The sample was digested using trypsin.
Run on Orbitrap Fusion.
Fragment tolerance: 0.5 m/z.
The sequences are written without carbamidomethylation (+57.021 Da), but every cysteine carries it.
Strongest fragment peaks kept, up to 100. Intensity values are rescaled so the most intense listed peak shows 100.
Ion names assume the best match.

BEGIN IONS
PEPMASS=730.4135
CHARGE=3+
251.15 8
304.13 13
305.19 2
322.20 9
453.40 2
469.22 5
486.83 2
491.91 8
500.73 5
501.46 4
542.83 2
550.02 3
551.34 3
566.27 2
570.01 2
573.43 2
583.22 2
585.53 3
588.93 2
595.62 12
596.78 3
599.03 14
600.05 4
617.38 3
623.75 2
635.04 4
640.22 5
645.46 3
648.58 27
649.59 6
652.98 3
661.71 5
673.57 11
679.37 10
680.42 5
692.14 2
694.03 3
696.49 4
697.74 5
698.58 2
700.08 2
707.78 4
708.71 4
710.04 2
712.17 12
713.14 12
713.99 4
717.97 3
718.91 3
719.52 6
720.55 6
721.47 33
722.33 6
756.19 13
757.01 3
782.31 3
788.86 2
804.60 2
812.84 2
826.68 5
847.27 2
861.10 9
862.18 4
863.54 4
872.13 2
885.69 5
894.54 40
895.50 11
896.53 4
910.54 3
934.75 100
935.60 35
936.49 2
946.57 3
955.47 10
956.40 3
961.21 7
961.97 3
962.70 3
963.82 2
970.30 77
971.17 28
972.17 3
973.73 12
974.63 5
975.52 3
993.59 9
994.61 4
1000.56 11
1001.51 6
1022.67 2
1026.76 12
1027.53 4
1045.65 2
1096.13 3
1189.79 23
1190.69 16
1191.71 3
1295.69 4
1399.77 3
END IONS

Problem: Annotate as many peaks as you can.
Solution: 251.15 [b2] | 304.13 [b3-H2O] | 322.20 [b3] | 469.22 [y4] | 491.91 [b9-H2O(2+)] | 566.27 [b5] | 595.62 [y12(2+)] | 599.03 [b11(2+)] | 648.58 [b12(2+)] | 679.37 [b6] | 680.42 [b6 iso1] | 696.49 [y7] | 756.19 [y15(2+)] | 861.10 [b17(2+)] | 863.54 [b8] | 894.54 [y9] | 895.50 [y9 iso1] | 934.75 [y18(2+)] | 970.30 [y19(2+)] | 973.73 [b19(2+)] | 993.59 [y10] | 994.61 [y10 iso1] | 1000.56 [b9] | 1001.51 [b9 iso1] | 1026.76 [y20(2+)] | 1189.79 [y12] | 1190.69 [y12 iso1] | 1295.69 [b12]

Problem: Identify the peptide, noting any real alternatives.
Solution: HLAPFLPSHPVVPTGGIPQPK (prob. 99%)

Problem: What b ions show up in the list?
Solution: b2, b3, b5, b6, b8, b9, b11, b12, b17 and b19.